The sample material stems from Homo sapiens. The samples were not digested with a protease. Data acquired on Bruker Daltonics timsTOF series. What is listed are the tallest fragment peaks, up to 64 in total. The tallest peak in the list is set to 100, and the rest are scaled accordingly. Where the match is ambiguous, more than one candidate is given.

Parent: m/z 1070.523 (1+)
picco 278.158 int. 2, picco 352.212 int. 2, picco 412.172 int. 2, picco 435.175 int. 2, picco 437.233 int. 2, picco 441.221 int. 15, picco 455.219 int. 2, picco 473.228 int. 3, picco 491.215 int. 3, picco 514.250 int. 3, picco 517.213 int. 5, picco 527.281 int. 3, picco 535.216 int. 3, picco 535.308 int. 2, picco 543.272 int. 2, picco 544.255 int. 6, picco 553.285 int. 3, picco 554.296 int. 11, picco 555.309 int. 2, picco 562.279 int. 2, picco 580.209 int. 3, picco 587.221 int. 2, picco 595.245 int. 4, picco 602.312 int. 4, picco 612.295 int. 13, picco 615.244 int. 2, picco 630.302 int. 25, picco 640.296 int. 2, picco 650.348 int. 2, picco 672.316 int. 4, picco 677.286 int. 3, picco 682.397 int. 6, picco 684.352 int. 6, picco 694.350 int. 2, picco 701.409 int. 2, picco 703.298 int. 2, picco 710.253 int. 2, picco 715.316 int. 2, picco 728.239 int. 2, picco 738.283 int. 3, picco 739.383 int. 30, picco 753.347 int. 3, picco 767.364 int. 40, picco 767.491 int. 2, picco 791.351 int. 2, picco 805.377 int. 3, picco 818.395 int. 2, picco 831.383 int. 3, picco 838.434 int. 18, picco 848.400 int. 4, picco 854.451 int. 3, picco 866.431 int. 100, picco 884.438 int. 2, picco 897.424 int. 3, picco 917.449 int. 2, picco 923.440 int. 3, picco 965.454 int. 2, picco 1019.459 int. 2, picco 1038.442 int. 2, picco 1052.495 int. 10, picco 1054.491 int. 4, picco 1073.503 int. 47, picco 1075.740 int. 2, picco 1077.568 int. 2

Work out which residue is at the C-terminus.
The residue is tryptophan (W).

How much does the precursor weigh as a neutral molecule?
1069.516 Da, calculated as (m/z − 1.00728) × 1.

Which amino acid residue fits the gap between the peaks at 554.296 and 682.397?
The peaks are 128.101 apart, matching lysine (K) with residue mass 128.095.

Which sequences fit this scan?
* SEDGKIHVW (0.99)

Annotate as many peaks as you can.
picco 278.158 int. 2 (?), picco 352.212 int. 2 (?), picco 412.172 int. 2 (?), picco 435.175 int. 2 (?), picco 437.233 int. 2 (?), picco 441.221 int. 15 (y3), picco 455.219 int. 2 (?), picco 473.228 int. 3 (?), picco 491.215 int. 3 (?), picco 514.250 int. 3 (?), picco 517.213 int. 5 (b5), picco 527.281 int. 3 (?), picco 535.216 int. 3 (?), picco 535.308 int. 2 (?), picco 543.272 int. 2 (?), picco 544.255 int. 6 (?), picco 553.285 int. 3 (?), picco 554.296 int. 11 (y4), picco 555.309 int. 2 (y4 M+1), picco 562.279 int. 2 (?), picco 580.209 int. 3 (?), picco 587.221 int. 2 (?), picco 595.245 int. 4 (?), picco 602.312 int. 4 (a6), picco 612.295 int. 13 (b6-H2O), picco 615.244 int. 2 (?), picco 630.302 int. 25 (b6), picco 640.296 int. 2 (?), picco 650.348 int. 2 (?), picco 672.316 int. 4 (?), picco 677.286 int. 3 (?), picco 682.397 int. 6 (y5), picco 684.352 int. 6 (?), picco 694.350 int. 2 (?), picco 701.409 int. 2 (?), picco 703.298 int. 2 (?), picco 710.253 int. 2 (?), picco 715.316 int. 2 (?), picco 728.239 int. 2 (?), picco 738.283 int. 3 (?), picco 739.383 int. 30 (?), picco 753.347 int. 3 (?), picco 767.364 int. 40 (b7), picco 767.491 int. 2 (?), picco 791.351 int. 2 (?), picco 805.377 int. 3 (?), picco 818.395 int. 2 (?), picco 831.383 int. 3 (?), picco 838.434 int. 18 (a8), picco 848.400 int. 4 (?), picco 854.451 int. 3 (y7), picco 866.431 int. 100 (b8), picco 884.438 int. 2 (?), picco 897.424 int. 3 (?), picco 917.449 int. 2 (?), picco 923.440 int. 3 (?), picco 965.454 int. 2 (?), picco 1019.459 int. 2 (?), picco 1038.442 int. 2 (?), picco 1052.495 int. 10 (precursor-H2O), picco 1054.491 int. 4 (?), picco 1073.503 int. 47 (?), picco 1075.740 int. 2 (?), picco 1077.568 int. 2 (?)

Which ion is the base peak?
That's b8 at m/z 866.431, in other words the first 8 residues (SEDGKIHV), charge 1+.

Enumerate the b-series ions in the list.
b5, b6, b7 and b8.